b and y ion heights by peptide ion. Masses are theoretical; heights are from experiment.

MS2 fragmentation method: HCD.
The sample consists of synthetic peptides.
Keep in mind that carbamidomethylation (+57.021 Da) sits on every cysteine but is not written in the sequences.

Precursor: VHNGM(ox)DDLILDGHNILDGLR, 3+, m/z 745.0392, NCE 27
<pre>
175.119; 7.00 [y1]
237.135; 100.00 [b2]
288.203; 1.00 [y2]
345.224; 39.99 [y3]
351.178; 15.00 [b3]
393.148; 2.00 [b7++]
408.199; 2.00 [b4]
449.690; 1.00 [b8++]
460.251; 7.00 [y4]
469.264; 13.00 [y8++]
497.775; 18.99 [y9++]
555.289; 7.00 [y10++]
573.336; 15.00 [y5]
611.831; 16.00 [y11++]
668.373; 4.00 [y12++]
670.261; 2.00 [b6]
686.420; 10.00 [y6]
717.328; 8.00 [b13++]
724.915; 9.00 [y13++]
774.349; 9.00 [b14++]
782.428; 7.00 [y14++]
785.288; 8.00 [b7]
800.462; 23.00 [y7]
830.891; 5.00 [b15++]
839.942; 5.00 [y15++]
887.433; 3.00 [b16++]
898.372; 15.00 [b8]
913.459; 5.00 [y16++]
937.521; 8.00 [y8]
941.970; 21.00 [y17++]
944.947; 17.00 [b17++]
994.543; 14.00 [y9]
998.991; 91.99 [y18++]
1011.456; 13.00 [b9]
1109.570; 17.00 [y10]
1124.541; 3.00 [b10]
1222.654; 16.00 [y11]
1239.567; 5.00 [b11]
1296.589; 3.00 [b12]
1335.738; 3.00 [y12]
</pre>

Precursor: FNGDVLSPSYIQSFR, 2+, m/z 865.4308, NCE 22
<pre>
262.119; 7.57 [b2]
319.140; 3.03 [b3]
409.219; 4.54 [y3]
434.167; 15.15 [b4]
499.259; 6.06 [y8++]
533.235; 16.66 [b5]
537.278; 9.09 [y4]
646.320; 19.70 [b6]
650.362; 6.06 [y5]
733.352; 18.18 [b7]
734.875; 4.54 [y13++]
791.897; 1.52 [y14++]
813.425; 3.03 [y6]
900.457; 3.03 [y7]
997.510; 100.00 [y8]
1080.500; 3.03 [b10]
1084.542; 89.40 [y9]
1193.584; 1.52 [b11]
1197.626; 56.05 [y10]
1296.695; 10.61 [y11]
1321.642; 1.52 [b12]
1411.722; 1.52 [y12]
1468.743; 7.57 [y13]
</pre>

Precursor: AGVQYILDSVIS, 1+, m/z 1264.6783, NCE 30
<pre>
228.134; 32.01 [b3]
356.193; 47.00 [b4]
519.256; 100.00 [b5]
632.340; 93.99 [b6]
745.424; 36.01 [b7]
860.451; 20.00 [b8]
947.483; 13.00 [b9]
1046.552; 6.00 [b10]
</pre>

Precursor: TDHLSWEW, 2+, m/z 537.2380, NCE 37
<pre>
205.097; 100.00 [y1]
354.141; 100.00 [b3]
435.193; 2.00 [b7++]
467.225; 34.01 [b4]
554.257; 31.01 [b5]
740.336; 14.00 [b6]
869.379; 7.00 [b7]
</pre>

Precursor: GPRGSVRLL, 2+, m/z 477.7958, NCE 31
<pre>
132.102; 14.82 [y1]
155.081; 11.11 [b2]
245.186; 18.52 [y2]
311.183; 14.82 [b3]
355.706; 96.29 [b7++]
400.759; 7.41 [y7++]
401.287; 3.70 [y3]
412.248; 14.82 [b8++]
449.285; 11.11 [y8++]
455.236; 3.70 [b5]
500.355; 7.41 [y4]
554.305; 22.22 [b6]
587.388; 14.82 [y5]
644.409; 100.00 [y6]
</pre>

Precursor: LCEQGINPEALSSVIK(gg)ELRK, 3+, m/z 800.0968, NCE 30
<pre>
147.113; 6.00 [y1]
274.122; 50.98 [b2]
303.214; 6.00 [y2]
403.165; 13.00 [b3]
416.298; 6.00 [y3]
531.223; 8.00 [b4]
545.341; 8.00 [y4]
587.351; 5.00 [y9++]
588.245; 10.00 [b5]
643.893; 4.00 [y10++]
679.412; 5.00 [y11++]
701.329; 10.00 [b6]
787.478; 16.00 [y5]
792.459; 100.00 [y13++]
815.372; 6.00 [b7]
849.481; 85.99 [y14++]
900.562; 15.00 [y6]
906.023; 20.00 [y15++]
934.534; 75.98 [y16++]
998.563; 32.01 [y17++]
1063.084; 50.98 [y18++]
1086.663; 9.00 [y8]
1173.695; 23.00 [y9]
1286.779; 12.00 [y10]
1357.816; 8.00 [y11]
1583.911; 14.00 [y13]
</pre>

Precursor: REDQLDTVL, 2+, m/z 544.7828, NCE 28
<pre>
132.102; 20.00 [y1]
231.170; 14.00 [y2]
265.122; 2.00 [b4++]
321.664; 7.00 [b5++]
379.177; 8.00 [b6++]
401.178; 5.00 [b3]
429.701; 33.01 [b7++]
529.237; 26.00 [b4]
642.321; 24.00 [b5]
757.348; 45.00 [b6]
858.395; 100.00 [b7]
957.464; 36.01 [b8]
</pre>

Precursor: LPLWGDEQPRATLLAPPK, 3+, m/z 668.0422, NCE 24
<pre>
211.144; 28.56 [b2]
324.228; 14.28 [b3]
341.218; 28.56 [y3]
660.885; 28.56 [y12++]
746.910; 85.69 [y14++]
831.454; 28.56 [b15++]
839.949; 100.00 [y15++]
896.491; 71.44 [y16++]
945.018; 14.28 [y17++]
</pre>

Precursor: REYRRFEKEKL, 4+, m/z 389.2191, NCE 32
<pre>
132.102; 43.99 [y1]
254.477; 6.00 [b5+++]
260.197; 9.00 [y2]
286.151; 60.99 [b2]
346.514; 12.00 [b7+++]
389.212; 85.99 [b8+++]
423.575; 25.00 [y9+++]
432.227; 42.99 [b9+++]
454.746; 7.00 [b6++]
474.925; 100.00 [b10+++]
519.267; 17.00 [b7++]
583.315; 17.00 [b8++]
647.836; 14.00 [b9++]
</pre>

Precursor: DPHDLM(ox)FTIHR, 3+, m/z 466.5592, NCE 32
<pre>
156.593; 10.00 [y2++]
175.119; 46.00 [y1]
213.087; 3.00 [b2]
213.135; 9.00 [y3++]
233.090; 2.00 [b4++]
263.658; 10.00 [y4++]
289.632; 2.00 [b5++]
312.178; 71.00 [y2]
337.193; 10.00 [y5++]
350.146; 18.99 [b3]
363.150; 8.00 [b6++]
410.710; 5.00 [y6++]
425.262; 100.00 [y3]
465.173; 13.00 [b4]
524.766; 7.00 [y8++]
526.310; 81.01 [y4]
578.257; 27.00 [b5]
593.295; 18.99 [y9++]
673.378; 60.01 [y5]
725.292; 13.00 [b6]
820.413; 3.00 [y6]
872.361; 2.00 [b7]
933.497; 2.00 [y7]
1048.524; 2.00 [y8]
</pre>

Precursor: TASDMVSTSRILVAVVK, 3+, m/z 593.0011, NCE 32
<pre>
147.113; 18.99 [y1]
173.092; 46.00 [b2]
246.181; 21.00 [y2]
260.124; 3.00 [b3]
345.250; 5.00 [y3]
375.151; 4.00 [b4]
416.287; 7.00 [y4]
515.355; 3.00 [y5]
543.356; 3.00 [y10++]
586.872; 24.00 [y11++]
628.439; 2.00 [y6]
631.824; 2.00 [b12++]
636.406; 22.00 [y12++]
701.926; 22.00 [y13++]
759.440; 18.01 [y14++]
802.956; 100.00 [y15++]
838.474; 13.00 [y16++]
1172.736; 3.00 [y11]
1361.709; 3.00 [b13]
</pre>